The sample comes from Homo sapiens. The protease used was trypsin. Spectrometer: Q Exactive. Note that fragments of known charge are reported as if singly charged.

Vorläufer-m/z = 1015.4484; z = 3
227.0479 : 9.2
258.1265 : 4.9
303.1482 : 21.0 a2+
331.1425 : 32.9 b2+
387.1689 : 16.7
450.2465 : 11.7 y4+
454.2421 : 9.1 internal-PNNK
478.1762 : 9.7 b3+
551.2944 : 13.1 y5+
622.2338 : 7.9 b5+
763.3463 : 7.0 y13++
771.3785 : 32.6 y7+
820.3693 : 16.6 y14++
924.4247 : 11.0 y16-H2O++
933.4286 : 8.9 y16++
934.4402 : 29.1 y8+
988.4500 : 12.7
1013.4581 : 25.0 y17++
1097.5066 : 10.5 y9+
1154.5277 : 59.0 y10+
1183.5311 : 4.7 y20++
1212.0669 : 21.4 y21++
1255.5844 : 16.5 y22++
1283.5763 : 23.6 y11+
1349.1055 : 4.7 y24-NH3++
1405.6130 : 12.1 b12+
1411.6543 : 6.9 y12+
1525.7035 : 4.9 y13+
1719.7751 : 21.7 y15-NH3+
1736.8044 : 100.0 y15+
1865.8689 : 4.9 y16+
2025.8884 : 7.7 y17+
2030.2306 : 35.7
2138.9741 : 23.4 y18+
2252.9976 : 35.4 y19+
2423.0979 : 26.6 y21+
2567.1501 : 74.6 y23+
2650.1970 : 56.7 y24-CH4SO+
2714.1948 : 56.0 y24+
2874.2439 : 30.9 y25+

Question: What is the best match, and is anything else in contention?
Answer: (cam)-LC(cam)M(ox)GSGLNLC(cam)EPNNKEGYYGYTGAFR
Confidence in the match: good
Next best: none found

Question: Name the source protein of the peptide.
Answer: Serotransferrin (TF, P02787), residues 516 to 541.

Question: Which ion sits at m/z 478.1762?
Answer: m/z 478.1762 corresponds to b3+, i.e. the first 3 residues (LCM), charge 1+.

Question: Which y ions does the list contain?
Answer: y4, y5, y7, y8, y9, y10, y11, y12, y13, y14, y15, y16, y17, y18, y19, y20, y21, y22, y23, y24 and y25.